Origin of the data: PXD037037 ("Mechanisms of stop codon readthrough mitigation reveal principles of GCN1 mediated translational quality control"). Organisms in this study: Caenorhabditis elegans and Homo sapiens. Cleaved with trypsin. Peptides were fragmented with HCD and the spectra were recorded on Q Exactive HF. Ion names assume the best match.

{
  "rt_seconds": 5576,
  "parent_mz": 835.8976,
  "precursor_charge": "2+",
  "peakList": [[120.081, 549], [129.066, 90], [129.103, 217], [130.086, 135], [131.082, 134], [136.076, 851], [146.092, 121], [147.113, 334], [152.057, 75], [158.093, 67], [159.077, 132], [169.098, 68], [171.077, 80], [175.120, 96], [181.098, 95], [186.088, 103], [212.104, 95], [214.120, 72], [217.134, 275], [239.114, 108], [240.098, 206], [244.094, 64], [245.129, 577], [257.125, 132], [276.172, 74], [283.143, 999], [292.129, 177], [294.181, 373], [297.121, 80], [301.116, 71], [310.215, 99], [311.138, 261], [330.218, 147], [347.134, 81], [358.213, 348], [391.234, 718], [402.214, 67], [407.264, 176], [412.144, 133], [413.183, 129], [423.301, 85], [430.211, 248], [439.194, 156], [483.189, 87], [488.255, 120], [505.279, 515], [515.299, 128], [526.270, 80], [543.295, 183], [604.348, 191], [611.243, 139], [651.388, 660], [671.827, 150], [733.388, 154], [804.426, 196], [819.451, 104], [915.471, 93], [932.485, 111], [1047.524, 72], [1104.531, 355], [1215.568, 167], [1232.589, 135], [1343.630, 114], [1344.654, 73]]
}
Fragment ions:
| m/z | ion |
|---|---|
| 147.11 | y1 +K |
| 294.18 | y2 +F |
| 391.23 | y3 +P |
| 505.28 | y4 +N |
| 604.35 | y5 +V |
| 733.39 | y6 +E |
| 804.43 | y7 +A |
| 932.49 | y8 +Q |
| 1104.53 | y10 +GD |
| 1232.59 | y11 +Q |
| 311.14 | b2 +FY |
| 439.19 | b3 +Q |
| 129.10 | y1-H2O |
| 130.09 | y1-NH3 |
| 276.17 | y2-H2O |
| 488.26 | y4-NH3 |
| 1215.57 | y11-NH3 |
| 1343.63 | y12-NH3 |
| 671.83 | y12-H2O++ |
| 283.14 | a2 |
| 158.09 | QG-CO internal |
| 186.09 | QG internal |
| 212.10 | NP internal |
| 214.12 | VN internal |
| 217.13 | PF-CO internal |
| 244.09 | DQ internal |
| 245.13 | PF internal |
| 257.13 | QQ internal |
| 292.13 | YQ internal |
| 301.12 | QGD internal |
| 120.08 | F immonium |
| 136.08 | Y immonium |
Hits:
1) FYQQGDQAEVNPFK | 99%
Mass error: +4.2 ppm
Intensity explained: 66%
Cleavages seen: 11 of 13
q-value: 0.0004
Source protein: Vitellogenin-3 (vit-3, Q9N4J2)
Location: 309-322
Organism: Caenorhabditis elegans
Specificity: one end was not made by the enzyme
Residues whose order the peaks leave open: F1-Y2, G5-D6